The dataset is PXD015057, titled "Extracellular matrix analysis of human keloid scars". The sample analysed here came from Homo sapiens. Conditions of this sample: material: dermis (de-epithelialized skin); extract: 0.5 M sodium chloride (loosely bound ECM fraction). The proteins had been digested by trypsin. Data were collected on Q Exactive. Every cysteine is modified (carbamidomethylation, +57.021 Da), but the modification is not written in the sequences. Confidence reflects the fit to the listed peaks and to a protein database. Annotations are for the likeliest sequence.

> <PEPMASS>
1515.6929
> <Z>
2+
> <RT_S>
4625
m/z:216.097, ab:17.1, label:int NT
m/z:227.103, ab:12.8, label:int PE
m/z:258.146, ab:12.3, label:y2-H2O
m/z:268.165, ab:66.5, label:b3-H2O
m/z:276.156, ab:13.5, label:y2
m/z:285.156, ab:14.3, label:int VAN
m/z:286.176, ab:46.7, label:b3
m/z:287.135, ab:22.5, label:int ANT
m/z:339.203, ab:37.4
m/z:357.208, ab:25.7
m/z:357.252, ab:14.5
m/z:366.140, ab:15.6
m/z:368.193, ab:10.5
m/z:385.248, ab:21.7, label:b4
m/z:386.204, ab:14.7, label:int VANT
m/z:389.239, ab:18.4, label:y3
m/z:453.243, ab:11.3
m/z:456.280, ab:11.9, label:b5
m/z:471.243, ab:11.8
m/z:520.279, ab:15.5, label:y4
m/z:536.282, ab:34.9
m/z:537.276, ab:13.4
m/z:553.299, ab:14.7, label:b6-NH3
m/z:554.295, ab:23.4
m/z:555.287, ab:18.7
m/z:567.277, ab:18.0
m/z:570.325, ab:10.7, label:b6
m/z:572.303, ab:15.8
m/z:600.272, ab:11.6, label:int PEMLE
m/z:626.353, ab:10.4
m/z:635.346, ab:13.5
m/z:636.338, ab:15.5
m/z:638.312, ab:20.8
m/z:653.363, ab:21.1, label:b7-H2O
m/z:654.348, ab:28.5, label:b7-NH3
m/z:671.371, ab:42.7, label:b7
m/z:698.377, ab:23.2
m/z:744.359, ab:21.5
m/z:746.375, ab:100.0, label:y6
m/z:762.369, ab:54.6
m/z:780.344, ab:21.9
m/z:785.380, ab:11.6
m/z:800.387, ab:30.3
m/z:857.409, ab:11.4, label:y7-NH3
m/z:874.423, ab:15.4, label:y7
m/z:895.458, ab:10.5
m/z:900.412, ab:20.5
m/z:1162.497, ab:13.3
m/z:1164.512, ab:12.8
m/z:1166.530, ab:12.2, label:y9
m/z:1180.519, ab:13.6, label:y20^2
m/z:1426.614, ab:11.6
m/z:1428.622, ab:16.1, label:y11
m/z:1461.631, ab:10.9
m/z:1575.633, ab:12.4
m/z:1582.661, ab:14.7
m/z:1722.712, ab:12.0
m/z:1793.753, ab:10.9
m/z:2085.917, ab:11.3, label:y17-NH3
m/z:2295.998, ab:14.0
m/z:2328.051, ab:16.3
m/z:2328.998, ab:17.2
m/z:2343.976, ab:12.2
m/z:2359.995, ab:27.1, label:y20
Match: VSVVANTP[+15.9949]SGP[+15.9949]VEAFDFDEYQPEMLEK
Assignment confidence: 0.30
Other possibilities: n/a
Neutral mass: 3029.371 Da